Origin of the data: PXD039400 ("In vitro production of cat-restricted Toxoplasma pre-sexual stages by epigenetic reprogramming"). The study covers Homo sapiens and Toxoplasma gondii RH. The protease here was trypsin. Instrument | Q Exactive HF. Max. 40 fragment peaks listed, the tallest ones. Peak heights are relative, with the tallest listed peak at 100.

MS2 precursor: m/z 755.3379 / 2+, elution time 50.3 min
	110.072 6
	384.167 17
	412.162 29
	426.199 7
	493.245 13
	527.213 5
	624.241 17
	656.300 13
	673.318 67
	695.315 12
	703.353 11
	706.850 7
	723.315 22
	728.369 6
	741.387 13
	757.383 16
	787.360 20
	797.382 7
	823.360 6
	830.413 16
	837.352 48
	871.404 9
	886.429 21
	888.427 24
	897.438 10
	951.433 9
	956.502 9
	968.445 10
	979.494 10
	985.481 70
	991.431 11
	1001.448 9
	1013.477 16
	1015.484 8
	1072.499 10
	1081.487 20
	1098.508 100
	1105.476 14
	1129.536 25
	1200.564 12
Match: (-17.03)-QYHPDVNPGNEEK, probability 0.99
Theoretical neutral mass: 1508.6532 Da; Precursor mass error: +5.3 ppm; Matched intensity: 58%; From protein: DnaJ domain-containing protein (BN1205_044750, V4ZD10); Order taken from the database: Q1-H3, P8-G9, E11-K13
Fragment ions: 110.072 [imm H] | 384.167 [a3] | 412.162 [b3] | 426.199 [internal PDVN] | 527.213 [internal PGNEE] | 624.241 [b5] | 656.300 [y6-NH3] | 673.318 [y6] | 695.315 [a6] | 723.315 [b6] | 787.360 [y7] | 837.352 [b7] | 886.429 [y8] | 991.431 [b9] | 1001.448 [y9] | 1081.487 [y10-NH3] | 1098.508 [y10] | 1105.476 [b10]
Probably mixed in: TFNSSSSNGLAAGSPGQNQQTGR/3 at m/z 756.02, with 703.353 [y6] | 888.427 [y8] | 985.481 [y9] | 1129.536 [y11]